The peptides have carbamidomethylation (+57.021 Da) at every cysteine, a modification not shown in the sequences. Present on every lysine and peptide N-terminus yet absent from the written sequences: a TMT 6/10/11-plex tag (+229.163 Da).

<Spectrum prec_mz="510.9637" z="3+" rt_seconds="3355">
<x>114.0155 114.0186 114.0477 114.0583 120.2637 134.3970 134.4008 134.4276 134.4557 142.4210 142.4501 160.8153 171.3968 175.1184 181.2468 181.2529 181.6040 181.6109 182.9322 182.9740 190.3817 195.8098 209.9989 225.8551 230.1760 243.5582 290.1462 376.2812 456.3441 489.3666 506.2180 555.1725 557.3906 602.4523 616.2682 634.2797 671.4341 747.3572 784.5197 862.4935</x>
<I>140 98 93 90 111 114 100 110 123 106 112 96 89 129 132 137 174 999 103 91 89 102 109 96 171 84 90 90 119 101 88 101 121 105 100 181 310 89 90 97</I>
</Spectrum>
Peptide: ILTNIIQSEDR - very high, 99%
Elemental formula: C63[13C]4H116N17[15N]O22; Calculated mass: 1529.8616 Da; Error: +5.0 ppm; Matched intensity: 24%; Bonds covered: 8 of 10; From protein: Small-conductance mechanosensitive channel (mscS, P0C0S2); Residues: 204-214; Precursor neutral mass: 1529.869 Da; Termini: one end was not made by the enzyme; Residues whose order the peaks leave open: I1-L2, S8-E9
What each peak is:
m/z 175.1184: y1
m/z 290.1462: y2
m/z 456.3441: b2
m/z 506.2180: y4
m/z 557.3906: b3
m/z 616.2682: y5-H2O
m/z 634.2797: y5
m/z 671.4341: b4
m/z 747.3572: y6
m/z 784.5197: b5

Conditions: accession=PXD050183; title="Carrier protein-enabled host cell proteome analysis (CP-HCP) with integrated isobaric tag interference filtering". Sample species: Escherichia coli. The peptides come from proteins digested with trypsin. For these measurements the instrument was Orbitrap Fusion and fragmentation was done by HCD.